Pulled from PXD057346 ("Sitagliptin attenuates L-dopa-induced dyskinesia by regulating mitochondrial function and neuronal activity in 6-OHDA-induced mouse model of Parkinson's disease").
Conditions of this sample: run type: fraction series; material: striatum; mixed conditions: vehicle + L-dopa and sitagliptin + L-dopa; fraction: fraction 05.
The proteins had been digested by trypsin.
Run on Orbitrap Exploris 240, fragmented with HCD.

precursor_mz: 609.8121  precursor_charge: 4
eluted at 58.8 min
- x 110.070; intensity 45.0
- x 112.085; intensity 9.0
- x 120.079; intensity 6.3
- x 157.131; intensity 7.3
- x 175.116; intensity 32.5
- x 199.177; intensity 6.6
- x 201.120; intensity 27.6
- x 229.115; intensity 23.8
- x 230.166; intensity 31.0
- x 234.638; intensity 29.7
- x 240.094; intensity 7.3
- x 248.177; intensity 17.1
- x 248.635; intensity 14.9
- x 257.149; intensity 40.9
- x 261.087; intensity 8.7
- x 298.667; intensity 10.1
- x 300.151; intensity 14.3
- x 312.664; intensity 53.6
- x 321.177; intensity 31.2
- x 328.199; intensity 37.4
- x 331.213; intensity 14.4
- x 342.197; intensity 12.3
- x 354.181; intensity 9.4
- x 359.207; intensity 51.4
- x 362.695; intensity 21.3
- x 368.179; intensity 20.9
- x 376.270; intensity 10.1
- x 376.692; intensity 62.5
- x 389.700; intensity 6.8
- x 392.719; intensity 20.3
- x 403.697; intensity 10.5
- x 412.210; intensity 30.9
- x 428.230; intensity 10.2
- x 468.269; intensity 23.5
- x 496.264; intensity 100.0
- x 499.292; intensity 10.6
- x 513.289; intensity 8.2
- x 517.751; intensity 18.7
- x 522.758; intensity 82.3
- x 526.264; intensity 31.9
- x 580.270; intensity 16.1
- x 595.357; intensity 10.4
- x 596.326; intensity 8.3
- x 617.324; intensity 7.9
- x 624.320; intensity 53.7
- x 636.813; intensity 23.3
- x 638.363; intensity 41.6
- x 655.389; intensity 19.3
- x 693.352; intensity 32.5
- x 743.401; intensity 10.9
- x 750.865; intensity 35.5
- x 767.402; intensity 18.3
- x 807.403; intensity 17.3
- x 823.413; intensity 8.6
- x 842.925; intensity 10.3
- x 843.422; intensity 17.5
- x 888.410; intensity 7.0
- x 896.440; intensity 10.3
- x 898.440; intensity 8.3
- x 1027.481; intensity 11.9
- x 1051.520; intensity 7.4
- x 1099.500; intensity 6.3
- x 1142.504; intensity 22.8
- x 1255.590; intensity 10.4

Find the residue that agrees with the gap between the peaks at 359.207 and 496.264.
The spacing comes out at 137.057. That corresponds to histidine (H), residue mass 137.059.

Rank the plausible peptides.
(+229.16)-EHQQALDILDMEEPINRR, 99%

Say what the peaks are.
175.116 (y_1), 655.389 (y_5), 328.199 (y_5++), 392.719 (y_6++), 522.758 (y_8++), 580.270 (y_9++), 636.813 (y_10++), 693.352 (y_11++), 750.865 (y_12++), 807.403 (y_13++), 842.925 (y_14++), 359.207 (b_1), 496.264 (b_2), 248.635 (b_2++), 624.320 (b_3), 312.664 (b_3++), 376.692 (b_4++), 823.413 (b_5), 412.210 (b_5++), 1051.520 (b_7), 526.264 (b_7++), 428.230 (y_3-NH3), 638.363 (y_5-NH3), 767.402 (y_6-NH3), 896.440 (y_7-NH3), 1027.481 (y_8-NH3), 1142.504 (y_9-NH3), 1255.590 (y_10-NH3), 898.440 (y_15-NH3++), 368.179 (b_4-NH3++), 403.697 (b_5-NH3++), 517.751 (b_7-NH3++), 331.213 (a_1), 468.269 (a_2), 596.326 (a_3), 201.120 (int(LD-CO)), 229.115 (int(LD)), 261.087 (int(ME)), 300.151 (int(ALD)), 342.197 (int(LDI)), 110.070 (Imm-H), 112.085 (Imm-R-NH3), 230.166 (tag ion), 843.422 (y_14++ isotope)

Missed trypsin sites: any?
Cleavage was missed after R17, for a total of 1.